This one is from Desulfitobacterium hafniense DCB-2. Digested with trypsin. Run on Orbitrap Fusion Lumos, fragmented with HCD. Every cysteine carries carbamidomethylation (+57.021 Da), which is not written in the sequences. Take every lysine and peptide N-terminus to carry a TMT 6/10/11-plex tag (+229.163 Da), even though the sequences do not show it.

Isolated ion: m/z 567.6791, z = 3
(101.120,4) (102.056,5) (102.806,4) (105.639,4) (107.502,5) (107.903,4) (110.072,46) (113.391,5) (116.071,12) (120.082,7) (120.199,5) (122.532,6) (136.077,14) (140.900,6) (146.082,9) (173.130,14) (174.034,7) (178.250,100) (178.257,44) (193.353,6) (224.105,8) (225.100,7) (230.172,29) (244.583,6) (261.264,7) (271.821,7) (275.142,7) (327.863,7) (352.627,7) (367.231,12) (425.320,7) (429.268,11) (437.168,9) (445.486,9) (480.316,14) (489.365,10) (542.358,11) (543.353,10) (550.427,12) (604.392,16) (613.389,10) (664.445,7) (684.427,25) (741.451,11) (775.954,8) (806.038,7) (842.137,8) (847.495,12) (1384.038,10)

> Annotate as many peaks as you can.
{"489.365": "y(2) +LK", "604.392": "y(3) +D", "741.451": "y(4) +H", "429.268": "b(2) +AQ", "542.358": "b(3) +I", "613.389": "b(4) +A", "684.427": "b(5) +A", "847.495": "b(6) +Y", "110.072": "imm H", "136.077": "imm Y", "230.172": "whole tag"}

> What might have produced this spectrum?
{"AQIAAYLHDLK": "99%"}

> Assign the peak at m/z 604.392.
The ion y(3) gives the peak at m/z 604.392; it corresponds to the last 3 residues (DLK), charge 1+.

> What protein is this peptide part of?
bis(5'-nucleosyl)-tetraphosphatase (symmetrical) (Dhaf_4330, B8FUR5), residues 43 to 53.

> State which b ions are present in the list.
b2, b3, b4, b5 and b6.

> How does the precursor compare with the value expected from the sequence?
m/z calculated: 567.6748. Resulting error: +7.5 ppm.